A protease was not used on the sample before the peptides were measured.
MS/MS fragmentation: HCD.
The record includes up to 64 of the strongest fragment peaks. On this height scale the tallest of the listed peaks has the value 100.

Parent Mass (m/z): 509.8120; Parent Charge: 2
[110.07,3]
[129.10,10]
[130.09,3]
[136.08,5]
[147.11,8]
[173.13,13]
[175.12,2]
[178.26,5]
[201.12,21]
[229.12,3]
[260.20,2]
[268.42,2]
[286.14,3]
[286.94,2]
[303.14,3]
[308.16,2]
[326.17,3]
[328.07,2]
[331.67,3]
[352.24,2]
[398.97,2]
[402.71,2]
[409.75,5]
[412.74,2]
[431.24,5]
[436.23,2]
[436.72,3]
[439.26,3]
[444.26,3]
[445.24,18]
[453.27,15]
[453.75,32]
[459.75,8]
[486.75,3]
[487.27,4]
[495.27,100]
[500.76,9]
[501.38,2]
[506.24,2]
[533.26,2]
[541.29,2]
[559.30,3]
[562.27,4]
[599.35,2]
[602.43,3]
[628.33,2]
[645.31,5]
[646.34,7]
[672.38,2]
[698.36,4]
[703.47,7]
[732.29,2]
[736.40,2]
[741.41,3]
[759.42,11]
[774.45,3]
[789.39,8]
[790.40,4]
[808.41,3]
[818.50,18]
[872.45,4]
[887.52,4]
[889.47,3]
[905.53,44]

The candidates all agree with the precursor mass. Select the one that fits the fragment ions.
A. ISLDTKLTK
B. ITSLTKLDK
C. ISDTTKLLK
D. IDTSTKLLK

C: ISDTTKLLK. For the b and y ions, the match counts are 6 for A, 3 for B, 13 for C and 9 for D.

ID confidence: very strong, 99%
Fragment assignments: y1-H2O = 129.10; y1-NH3 = 130.09; y1 = 147.11; a2 = 173.13; b2 = 201.12; y2 = 260.20; y6 2+ = 352.24; y7 2+ = 409.75; y8-H2O 2+ = 444.26; y8 2+ = 453.27; y4 = 501.38; y5 = 602.43; b6-H2O = 628.33; b6 = 646.34; y6 = 703.47; b7-H2O = 741.41; b7 = 759.42; y7 = 818.50; y8-H2O = 887.52; y8 = 905.53